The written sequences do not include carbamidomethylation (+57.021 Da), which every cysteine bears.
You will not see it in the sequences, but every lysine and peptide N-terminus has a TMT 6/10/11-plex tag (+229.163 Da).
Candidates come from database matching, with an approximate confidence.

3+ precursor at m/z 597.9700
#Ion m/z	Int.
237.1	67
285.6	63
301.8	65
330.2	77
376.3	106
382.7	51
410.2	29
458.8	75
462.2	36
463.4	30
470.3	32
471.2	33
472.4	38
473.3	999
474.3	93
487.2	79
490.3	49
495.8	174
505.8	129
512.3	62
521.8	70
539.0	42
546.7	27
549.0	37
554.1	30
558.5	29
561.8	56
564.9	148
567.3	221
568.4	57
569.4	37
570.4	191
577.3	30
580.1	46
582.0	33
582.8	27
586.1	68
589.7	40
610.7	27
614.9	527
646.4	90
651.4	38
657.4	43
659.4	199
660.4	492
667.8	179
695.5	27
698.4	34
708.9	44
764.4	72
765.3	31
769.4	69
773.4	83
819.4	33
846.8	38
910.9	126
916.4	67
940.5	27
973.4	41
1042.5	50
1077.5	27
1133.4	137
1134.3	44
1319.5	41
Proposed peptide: AYSFAM(+15.99)GCWPK
ID confidence: high, 99%
PTMs: oxidation on M6; Chemical formula: C77[13C]8H124N16[15N]2O20S2; Theoretical neutral mass: 1790.8890 Da; Intensity explained: 50%; Backbone bonds with an ion: 7 of 10; Observed mass: 1790.888 Da
What each peak is: 237.1 = y2^2, 330.2 = y3^2, 376.3 = y1, 410.2 = y4^2, 458.8 = b6^2, 473.3 = y2, 474.3 = y2 M+1, 487.2 = b7^2, 512.3 = y6^2, 567.3 = b8^2, 659.4 = y3, 660.4 = b9^2, 698.4 = b4, 708.9 = b10^2, 769.4 = b5, 819.4 = y4, 916.4 = b6, 973.4 = b7, 1077.5 = y7-17, 1133.4 = b8, 1134.3 = b8 M+1, 1319.5 = b9

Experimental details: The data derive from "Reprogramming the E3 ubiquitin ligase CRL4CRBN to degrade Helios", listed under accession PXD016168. Sampled organism(s): Homo sapiens. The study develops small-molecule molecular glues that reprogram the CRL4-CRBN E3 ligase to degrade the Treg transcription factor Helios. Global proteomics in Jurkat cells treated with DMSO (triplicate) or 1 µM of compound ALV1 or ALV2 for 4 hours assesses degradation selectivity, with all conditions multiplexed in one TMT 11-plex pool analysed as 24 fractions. Recorded for this sample: run type: fraction series; strain: Jurkat; material: cells; health: T-cell acute lymphoblastic leukemia cell line; time: 4 hours; tmt channels: vehicle (DMSO) x3, ALV1 1 µM, ALV2 1 µM; fraction: 5. Proteolysis was carried out with trypsin. Instrument and fragmentation method: Orbitrap Fusion Lumos, CID. Low-resolution MS/MS; allow 0.5 m/z on fragment masses.